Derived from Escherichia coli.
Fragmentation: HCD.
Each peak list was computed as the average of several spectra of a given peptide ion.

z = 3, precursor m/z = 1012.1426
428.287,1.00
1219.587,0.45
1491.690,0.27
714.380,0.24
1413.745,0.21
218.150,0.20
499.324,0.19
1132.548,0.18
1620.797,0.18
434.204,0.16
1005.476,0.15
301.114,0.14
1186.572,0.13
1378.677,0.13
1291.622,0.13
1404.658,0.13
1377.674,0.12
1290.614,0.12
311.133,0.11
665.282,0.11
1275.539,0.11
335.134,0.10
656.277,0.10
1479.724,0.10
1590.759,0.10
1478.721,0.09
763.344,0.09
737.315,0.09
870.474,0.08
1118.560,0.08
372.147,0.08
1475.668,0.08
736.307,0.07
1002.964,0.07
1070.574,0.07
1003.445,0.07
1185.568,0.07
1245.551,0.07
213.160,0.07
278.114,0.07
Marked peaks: 218.150: y2; 301.114: internal GQD; 372.147: internal AGQD; 428.287: y4; 499.324: y5; 656.277: b11-H2O 2+; 665.282: b11 2+; 1475.668: y15-H2O
Likeliest peptide: GANFDKY(+162.05)AGQDIVSNASCTTNCLAPLAK
Confidence in the match: tentative